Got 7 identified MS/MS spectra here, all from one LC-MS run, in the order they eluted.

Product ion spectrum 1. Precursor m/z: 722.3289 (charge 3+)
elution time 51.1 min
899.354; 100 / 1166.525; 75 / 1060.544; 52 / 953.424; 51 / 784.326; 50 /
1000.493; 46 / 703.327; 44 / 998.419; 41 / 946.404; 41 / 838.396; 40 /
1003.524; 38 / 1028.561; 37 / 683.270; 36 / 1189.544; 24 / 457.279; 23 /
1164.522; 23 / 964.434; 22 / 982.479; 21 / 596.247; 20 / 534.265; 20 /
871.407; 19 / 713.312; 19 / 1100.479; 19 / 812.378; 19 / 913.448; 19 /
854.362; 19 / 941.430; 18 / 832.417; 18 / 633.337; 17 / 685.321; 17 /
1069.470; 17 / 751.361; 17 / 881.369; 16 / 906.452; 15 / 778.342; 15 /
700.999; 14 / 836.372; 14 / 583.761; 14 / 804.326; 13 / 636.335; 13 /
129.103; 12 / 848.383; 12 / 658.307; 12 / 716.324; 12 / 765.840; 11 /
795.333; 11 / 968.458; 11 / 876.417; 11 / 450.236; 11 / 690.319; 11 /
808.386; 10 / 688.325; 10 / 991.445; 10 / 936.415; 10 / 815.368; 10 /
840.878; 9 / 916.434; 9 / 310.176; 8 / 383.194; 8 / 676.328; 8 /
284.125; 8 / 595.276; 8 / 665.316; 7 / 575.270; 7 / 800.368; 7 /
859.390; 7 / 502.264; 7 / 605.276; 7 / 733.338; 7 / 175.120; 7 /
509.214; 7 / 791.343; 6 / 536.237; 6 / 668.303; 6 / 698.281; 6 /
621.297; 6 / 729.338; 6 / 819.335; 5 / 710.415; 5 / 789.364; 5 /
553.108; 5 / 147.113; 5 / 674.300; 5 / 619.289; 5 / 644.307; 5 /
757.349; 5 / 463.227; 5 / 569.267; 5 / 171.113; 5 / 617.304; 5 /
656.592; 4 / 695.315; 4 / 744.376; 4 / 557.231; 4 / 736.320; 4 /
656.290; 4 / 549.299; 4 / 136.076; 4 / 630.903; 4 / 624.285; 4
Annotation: y1+ +R (175.12) | y4+ +SNS (463.23) | y5+ +A (534.27) | y6+ +V (633.34) | y8+ +NE (876.42) | y9+ +D (991.45) | y11+ +PT (1189.54) | y11++ (595.28) | b6+ (703.33) | y7-H2O+ (744.38) | y8-NH3+ (859.39) | y13-H2O++ (665.32) | prec-H2O+++ (716.32)
Putative peptide: ETLEETDASPTDNEVASNSR
Estimated probability: 85%
Next best: none
PTMs: none
Theoretical neutral mass: 2163.9404 Da
Organism: Toxoplasma gondii
Order not fixed by the main ion series: E1-T6, D7-S9, P10-T11, N13-E14, S17-S19

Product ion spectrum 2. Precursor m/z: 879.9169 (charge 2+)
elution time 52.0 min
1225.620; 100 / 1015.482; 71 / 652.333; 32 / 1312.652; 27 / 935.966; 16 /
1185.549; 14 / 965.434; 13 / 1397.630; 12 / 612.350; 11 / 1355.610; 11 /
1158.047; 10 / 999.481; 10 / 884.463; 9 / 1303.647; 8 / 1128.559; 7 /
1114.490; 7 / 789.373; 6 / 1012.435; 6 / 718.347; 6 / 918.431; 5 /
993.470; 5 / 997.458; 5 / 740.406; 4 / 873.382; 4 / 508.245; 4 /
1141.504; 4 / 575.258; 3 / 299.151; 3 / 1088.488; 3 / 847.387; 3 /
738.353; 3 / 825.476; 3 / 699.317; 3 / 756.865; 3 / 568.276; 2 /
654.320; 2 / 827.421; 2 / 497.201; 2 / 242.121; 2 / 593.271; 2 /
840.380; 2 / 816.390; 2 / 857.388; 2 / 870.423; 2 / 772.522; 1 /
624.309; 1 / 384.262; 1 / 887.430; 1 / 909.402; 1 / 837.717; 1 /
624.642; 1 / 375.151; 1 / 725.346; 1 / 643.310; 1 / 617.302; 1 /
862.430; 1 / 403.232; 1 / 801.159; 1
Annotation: y5+ (617.30) | y6+ +T (718.35) | y7+ +E (847.39) | y8+ +A (918.43) | y9+ +P (1015.48) | y9++ (508.25) | y10+ +L (1128.56) | y11+ +P (1225.62) | y12+ +S (1312.65) | b4+ (375.15) | y9-H2O+ (997.46) | b8-H2O+ (725.35) | prec-H2O++ (870.42)
Putative peptide: TSADASPLPAETQNAER via the M+1 peak
Estimated probability: 99%
Next best: none
PTMs: none
Theoretical neutral mass: 1756.8228 Da
Organism: Toxoplasma gondii
Order not fixed by the main ion series: T1-D4, Q13-R17

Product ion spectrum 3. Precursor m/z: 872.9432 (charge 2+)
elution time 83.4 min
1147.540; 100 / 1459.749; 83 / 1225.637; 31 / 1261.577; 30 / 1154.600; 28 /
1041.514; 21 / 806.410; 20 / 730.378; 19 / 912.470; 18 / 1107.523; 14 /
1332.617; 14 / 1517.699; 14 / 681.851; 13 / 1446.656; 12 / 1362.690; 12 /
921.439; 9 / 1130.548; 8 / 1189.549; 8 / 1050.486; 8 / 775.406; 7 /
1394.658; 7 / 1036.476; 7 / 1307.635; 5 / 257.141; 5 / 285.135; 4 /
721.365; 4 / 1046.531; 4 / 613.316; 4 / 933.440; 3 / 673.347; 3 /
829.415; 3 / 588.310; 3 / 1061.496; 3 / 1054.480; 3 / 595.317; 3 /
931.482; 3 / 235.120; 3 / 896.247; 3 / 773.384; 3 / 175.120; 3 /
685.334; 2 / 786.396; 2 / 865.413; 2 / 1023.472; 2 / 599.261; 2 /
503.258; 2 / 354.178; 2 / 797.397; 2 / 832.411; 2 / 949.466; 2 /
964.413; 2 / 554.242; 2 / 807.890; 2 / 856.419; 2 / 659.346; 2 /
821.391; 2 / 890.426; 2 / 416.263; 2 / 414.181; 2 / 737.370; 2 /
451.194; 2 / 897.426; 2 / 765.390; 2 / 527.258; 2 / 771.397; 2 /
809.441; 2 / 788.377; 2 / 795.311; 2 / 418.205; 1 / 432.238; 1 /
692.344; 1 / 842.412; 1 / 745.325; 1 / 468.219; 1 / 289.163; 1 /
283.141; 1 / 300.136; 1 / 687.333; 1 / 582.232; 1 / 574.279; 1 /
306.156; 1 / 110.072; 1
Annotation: y1+ +R (175.12) | y3+ +WA (432.24) | y6+ +TIE (775.41) | y7+ +H (912.47) | y8+ +E (1041.51) | y9+ +I (1154.60) | y10+ +A (1225.64) | y10++ (613.32) | y11+ +H (1362.69) | y11++ (681.85) | y12+ +P (1459.75) | y12++ (730.38) | b2+ +HF (285.14) | b7+ (832.41) | y12-H2O++ (721.37) | a2+ (257.14) | int. PH (235.12) | int. PHA (306.16) | Imm-H (110.07)
Putative peptide: HFPHAIEHTIEWAR via the M+1 peak
Estimated probability: 99%
Next best: none
PTMs: none
Theoretical neutral mass: 1742.8641 Da
Order not fixed by the main ion series: H1-F2, T9-E11, W12-A13

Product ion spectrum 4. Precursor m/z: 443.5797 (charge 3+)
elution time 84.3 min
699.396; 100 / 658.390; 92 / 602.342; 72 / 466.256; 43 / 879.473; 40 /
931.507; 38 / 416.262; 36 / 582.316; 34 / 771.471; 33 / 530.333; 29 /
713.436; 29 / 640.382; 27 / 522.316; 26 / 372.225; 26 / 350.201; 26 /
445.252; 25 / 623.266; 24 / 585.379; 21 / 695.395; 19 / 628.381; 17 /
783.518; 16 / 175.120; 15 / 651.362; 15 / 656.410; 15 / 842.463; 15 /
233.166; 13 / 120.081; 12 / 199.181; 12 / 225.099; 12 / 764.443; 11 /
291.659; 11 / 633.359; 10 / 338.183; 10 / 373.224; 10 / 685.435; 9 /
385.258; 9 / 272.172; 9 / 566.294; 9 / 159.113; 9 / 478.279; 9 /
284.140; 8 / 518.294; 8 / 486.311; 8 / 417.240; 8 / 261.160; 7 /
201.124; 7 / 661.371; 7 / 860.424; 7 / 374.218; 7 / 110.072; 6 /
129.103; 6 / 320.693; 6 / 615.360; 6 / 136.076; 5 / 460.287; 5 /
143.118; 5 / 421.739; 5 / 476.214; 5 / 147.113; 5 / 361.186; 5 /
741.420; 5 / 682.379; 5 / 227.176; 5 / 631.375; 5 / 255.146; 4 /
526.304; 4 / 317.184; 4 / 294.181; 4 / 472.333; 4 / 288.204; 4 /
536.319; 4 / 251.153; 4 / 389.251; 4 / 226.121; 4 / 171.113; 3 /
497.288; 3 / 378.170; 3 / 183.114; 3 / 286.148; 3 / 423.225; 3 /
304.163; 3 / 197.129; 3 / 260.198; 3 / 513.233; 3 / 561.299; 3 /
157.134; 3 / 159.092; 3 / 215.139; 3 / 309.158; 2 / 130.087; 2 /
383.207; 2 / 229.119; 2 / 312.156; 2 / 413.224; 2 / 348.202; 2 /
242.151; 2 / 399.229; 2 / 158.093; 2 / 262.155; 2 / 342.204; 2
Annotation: y1+ +R (175.12) | y4+ +AAG (374.22) | y5+ +A (445.25) | y6+ +H (582.32) | y6++ (291.66) | y7+ +L (695.40) | y7++ (348.20) | y8+ +F (842.46) | y8++ (421.74) | y9++ +L (478.28) | y1-NH3+ (158.09) | y3-NH3+ (286.15) | y8-NH3++ (413.22) | Imm-H (110.07) | Imm-F (120.08)
Putative peptide: EATALFLHAAAGR via the M+1 peak
Estimated probability: 85%
Next best: none
PTMs: none
Theoretical neutral mass: 1326.7044 Da
Organism: Toxoplasma gondii
Order not fixed by the main ion series: E1-A4, A10-G12

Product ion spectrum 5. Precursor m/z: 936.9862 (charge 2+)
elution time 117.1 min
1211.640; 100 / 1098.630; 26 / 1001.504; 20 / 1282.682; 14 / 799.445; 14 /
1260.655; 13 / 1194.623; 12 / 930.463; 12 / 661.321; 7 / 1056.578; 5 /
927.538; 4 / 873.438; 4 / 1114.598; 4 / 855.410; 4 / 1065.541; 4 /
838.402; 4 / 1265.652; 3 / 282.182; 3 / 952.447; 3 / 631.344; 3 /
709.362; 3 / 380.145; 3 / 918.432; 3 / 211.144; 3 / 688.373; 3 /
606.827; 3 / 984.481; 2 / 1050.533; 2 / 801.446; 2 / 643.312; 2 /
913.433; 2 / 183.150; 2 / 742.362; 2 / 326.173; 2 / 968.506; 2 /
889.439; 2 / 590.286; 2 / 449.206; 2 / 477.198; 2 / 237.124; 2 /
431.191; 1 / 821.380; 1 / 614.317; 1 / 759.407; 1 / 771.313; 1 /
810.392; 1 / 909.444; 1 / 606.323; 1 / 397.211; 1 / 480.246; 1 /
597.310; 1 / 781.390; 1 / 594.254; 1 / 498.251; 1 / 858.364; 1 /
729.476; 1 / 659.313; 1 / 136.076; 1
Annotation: y5+ (631.34) | y6+ +Q (759.41) | y7+ +N (873.44) | y8+ +G (930.46) | y9+ +A (1001.50) | y10+ +I (1114.60) | y11+ +P (1211.64) | y11++ (606.32) | y12+ +A (1282.68) | b3+ +TYD (380.15) | b4+ +P (477.20) | b5+ +L (590.29) | b6+ +A (661.32) | y5-NH3+ (614.32) | y8-NH3+ (913.43) | y9-NH3+ (984.48) | y11-NH3+ (1194.62) | y11-H2O++ (597.31) | y12-NH3+ (1265.65) | b6-H2O+ (643.31) | a2+ (237.12) | a4+ (449.21) | int. PL-CO (183.15) | int. PL (211.14) | int. PLA (282.18) | int. DPL (326.17) | int. DPLA (397.21) | Imm-Y (136.08) | y11++ isotope (606.83)
Putative peptide: TYDPLAPIAGNQQENLK via the M+1 peak
Estimated probability: 99%
Next best: none
PTMs: none
Theoretical neutral mass: 1870.9425 Da
Organism: Toxoplasma gondii
Order not fixed by the main ion series: T1-D3, Q13-K17

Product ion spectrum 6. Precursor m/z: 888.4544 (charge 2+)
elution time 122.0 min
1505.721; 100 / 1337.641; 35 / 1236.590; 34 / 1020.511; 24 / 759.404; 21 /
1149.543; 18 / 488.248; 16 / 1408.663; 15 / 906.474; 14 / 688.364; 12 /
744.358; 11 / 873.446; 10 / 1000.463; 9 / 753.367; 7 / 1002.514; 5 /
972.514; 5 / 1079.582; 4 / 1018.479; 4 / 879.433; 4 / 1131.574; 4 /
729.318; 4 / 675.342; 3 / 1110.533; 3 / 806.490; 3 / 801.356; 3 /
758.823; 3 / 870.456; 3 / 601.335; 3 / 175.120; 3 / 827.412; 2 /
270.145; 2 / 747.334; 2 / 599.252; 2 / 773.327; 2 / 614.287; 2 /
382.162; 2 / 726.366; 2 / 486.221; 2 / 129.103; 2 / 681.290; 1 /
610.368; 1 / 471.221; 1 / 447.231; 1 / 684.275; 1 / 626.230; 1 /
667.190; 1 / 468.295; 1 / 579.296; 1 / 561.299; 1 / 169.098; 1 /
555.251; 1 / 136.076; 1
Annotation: y1+ +R (175.12) | y4+ +PSE (488.25) | y5+ +L (601.34) | y6+ +S (688.36) | y7+ +A (759.40) | y8+ +F (906.47) | y9+ +N (1020.51) | y10+ +E (1149.54) | y11+ +S (1236.59) | y12+ +T (1337.64) | y13+ +A (1408.66) | y14+ +P (1505.72) | y14++ (753.37) | y4-NH3+ (471.22) | y9-H2O+ (1002.51) | y14-H2O++ (744.36) | a2+ (129.10) | prec-NH3++ (879.43) | int. PA (169.10) | int. PAT (270.15) | int. PATSE (486.22)
Putative peptide: GVIPATSENFASLPSER via the M+1 peak
Estimated probability: 99%
Next best: none
PTMs: none
Theoretical neutral mass: 1773.8897 Da
Organism: Toxoplasma gondii
Order not fixed by the main ion series: G1-I3, P14-E16

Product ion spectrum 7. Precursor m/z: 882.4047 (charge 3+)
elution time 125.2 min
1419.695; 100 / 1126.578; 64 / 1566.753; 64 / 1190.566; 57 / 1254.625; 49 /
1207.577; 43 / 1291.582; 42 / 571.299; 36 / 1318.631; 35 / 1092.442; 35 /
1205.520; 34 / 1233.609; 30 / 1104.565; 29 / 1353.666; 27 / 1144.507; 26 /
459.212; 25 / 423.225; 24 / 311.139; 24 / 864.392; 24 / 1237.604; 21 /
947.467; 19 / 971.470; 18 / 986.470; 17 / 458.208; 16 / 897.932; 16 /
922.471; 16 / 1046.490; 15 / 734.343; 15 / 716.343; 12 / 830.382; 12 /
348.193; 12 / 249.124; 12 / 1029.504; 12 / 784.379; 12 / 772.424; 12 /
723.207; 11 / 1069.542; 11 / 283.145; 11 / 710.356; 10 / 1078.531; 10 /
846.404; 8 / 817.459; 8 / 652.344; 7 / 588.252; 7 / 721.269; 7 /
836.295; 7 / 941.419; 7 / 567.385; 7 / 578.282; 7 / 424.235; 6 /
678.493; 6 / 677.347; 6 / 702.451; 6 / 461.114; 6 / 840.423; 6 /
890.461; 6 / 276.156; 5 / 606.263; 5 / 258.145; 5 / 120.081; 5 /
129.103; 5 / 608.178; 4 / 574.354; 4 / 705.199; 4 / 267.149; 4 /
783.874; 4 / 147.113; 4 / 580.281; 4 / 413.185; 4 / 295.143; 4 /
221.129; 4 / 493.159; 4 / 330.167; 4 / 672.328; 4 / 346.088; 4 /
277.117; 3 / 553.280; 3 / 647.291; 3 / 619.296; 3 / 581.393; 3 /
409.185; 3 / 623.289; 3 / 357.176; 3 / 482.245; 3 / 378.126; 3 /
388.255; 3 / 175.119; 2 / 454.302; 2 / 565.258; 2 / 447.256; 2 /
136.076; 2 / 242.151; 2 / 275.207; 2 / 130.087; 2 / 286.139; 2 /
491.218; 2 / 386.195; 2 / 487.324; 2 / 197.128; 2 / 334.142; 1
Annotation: y1+ +K (147.11) | y2+ +K (275.21) | y5+ +EAV (574.35) | y6+ +K (702.45) | y11+ (1233.61) | y13+ +GE (1419.70) | y13++ (710.36) | y14+ +F (1566.75) | y14++ (783.87) | y15++ +L (840.42) | y16++ +D (897.93) | y17++ +F (971.47) | b3+ +AAV (242.15) | b4+ +D (357.18) | y1-H2O+ (129.10) | y1-NH3+ (130.09) | int. AVD (286.14) | int. DDD (346.09) | int. DDF (378.13) | int. DDDD (461.11) | Imm-F (120.08) | y14++ isotope (784.38)
Putative peptide: AAVDDDDFDLFGEESAEDKEAVKK via the M+2 peak
Estimated probability: 99%
Next best: none
PTMs: none
Theoretical neutral mass: 2642.1872 Da
Organism: Toxoplasma gondii
Order not fixed by the main ion series: A1-V3, G12-E13, E14-D18, E20-V22

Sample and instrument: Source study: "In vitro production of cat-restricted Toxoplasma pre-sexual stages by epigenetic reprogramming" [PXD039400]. Organisms in this study: Homo sapiens and Toxoplasma gondii RH. Conditions of this sample: strain: RH AP2XII-1 mAID / AP2XI-2 mAID; material: infected human foreskin fibroblast cells; genotype: AP2XII-1 and AP2XI-2 conditional double knockdown (auxin-inducible degron); treatment: indole-3-acetic acid (AP2 depletion); time: 48 h; medium: DMEM with 10% fetal bovine serum. The protease here was trypsin. MS used: Q Exactive HF.